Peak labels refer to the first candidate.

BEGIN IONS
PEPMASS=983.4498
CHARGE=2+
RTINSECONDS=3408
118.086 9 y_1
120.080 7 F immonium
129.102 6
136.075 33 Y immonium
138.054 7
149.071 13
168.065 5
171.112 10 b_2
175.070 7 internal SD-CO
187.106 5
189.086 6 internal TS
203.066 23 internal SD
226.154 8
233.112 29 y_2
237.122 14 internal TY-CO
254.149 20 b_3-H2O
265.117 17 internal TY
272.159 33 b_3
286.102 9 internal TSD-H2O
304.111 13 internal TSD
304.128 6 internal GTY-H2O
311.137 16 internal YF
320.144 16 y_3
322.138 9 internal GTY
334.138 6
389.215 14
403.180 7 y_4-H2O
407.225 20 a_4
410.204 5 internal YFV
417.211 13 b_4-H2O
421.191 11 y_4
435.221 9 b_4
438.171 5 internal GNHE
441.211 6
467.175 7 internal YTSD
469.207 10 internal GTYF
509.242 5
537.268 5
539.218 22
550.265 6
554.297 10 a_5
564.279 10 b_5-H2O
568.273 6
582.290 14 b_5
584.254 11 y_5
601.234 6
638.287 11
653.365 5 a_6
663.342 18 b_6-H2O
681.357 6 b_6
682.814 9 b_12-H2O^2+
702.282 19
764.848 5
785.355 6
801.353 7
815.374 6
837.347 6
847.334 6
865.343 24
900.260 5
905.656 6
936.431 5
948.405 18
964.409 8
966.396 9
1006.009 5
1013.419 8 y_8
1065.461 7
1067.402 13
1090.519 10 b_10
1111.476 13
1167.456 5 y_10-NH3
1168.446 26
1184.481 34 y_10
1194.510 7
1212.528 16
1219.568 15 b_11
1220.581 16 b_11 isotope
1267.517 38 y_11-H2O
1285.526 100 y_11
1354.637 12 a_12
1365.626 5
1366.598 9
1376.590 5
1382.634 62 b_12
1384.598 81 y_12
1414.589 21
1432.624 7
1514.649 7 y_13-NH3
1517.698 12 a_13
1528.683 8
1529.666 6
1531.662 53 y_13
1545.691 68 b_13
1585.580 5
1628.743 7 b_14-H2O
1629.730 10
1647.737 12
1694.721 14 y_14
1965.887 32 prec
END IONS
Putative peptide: LGTYFVTGNHEYYTSDV
Probability correct: 0.99
Formula: C90H124N20O30
Theoretical neutral mass: 1964.8792 Da
Explained intensity: 70%
Backbone bonds with an ion: 14 of 16
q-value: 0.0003
Source protein: Transmembrane protein with metallophosphoesterase domain (TMPPE, A5PJK1)

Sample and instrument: Organism of origin: Bos taurus. The peptides went into the measurement without being digested by a protease.